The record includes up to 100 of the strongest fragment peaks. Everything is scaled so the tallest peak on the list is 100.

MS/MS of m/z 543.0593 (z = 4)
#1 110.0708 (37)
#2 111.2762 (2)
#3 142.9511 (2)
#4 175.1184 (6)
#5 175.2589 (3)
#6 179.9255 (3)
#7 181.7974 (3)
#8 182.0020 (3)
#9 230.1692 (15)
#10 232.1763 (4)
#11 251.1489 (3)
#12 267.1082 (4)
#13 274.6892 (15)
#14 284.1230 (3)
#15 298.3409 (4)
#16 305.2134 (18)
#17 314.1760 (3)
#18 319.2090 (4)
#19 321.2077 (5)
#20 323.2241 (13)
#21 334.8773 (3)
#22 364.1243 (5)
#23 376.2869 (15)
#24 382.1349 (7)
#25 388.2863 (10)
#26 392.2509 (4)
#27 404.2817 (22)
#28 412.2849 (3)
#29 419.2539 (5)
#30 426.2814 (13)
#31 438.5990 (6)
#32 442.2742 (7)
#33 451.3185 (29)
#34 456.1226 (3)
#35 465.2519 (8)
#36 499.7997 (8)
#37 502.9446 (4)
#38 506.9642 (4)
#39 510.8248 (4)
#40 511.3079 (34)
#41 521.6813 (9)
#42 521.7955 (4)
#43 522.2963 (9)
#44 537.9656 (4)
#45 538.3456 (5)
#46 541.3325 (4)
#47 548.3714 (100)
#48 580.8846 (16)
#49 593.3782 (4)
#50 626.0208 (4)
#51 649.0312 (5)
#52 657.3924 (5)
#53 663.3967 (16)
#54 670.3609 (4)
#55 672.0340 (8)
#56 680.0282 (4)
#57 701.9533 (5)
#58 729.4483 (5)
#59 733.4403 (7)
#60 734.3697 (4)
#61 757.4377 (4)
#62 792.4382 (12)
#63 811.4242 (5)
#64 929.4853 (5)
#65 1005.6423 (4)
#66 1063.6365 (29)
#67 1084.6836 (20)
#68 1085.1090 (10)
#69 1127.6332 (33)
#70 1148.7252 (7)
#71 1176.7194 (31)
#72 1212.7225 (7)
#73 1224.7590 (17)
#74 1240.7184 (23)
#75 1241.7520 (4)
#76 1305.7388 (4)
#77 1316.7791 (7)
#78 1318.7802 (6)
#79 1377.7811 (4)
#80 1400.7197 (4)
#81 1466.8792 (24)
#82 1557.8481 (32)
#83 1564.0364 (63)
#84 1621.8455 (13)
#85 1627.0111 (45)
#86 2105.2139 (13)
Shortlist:
- [+304.2071]-NK[+304.2071]M[+15.9949]EIHEDPK[+304.2071], 0.99
Calculated mass: 2168.2081 Da | Bonds covered: 9 of 9 | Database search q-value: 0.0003 | Protein: Myosin-binding protein C, fast-type (Mybpc2, Q5XKE0) | Precursor neutral mass: 2168.208 Da | Residues whose order the peaks leave open: none
Annotation: 110.0708 [immonium H], 274.6892 [y2++], 305.2134 [intact tag], 364.1243 [HED-H2O internal], 382.1349 [HED internal], 419.2539 [b1], 426.2814 [b2++], 451.3185 [y1], 465.2519 [y5++], 499.7997 [b3++], 502.9446 [b7+++], 521.7955 [y6++], 548.3714 [y2], 663.3967 [y3], 792.4382 [y4], 811.4242 [b8++], 1063.6365 [b4-CH4SO], 1085.1090 [p++], 1127.6332 [b4], 1176.7194 [b5-CH4SO], 1212.7225 [a5], 1240.7184 [b5], 1377.7811 [b6], 1557.8481 [b8-CH4SO], 1621.8455 [b8]

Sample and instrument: Species of origin: Mus musculus. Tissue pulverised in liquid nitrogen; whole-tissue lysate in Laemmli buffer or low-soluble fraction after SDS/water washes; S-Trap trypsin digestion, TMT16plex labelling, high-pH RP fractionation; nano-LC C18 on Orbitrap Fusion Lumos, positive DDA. The digest was prepared with trypsin. The instrument in this experiment was Orbitrap Fusion Lumos.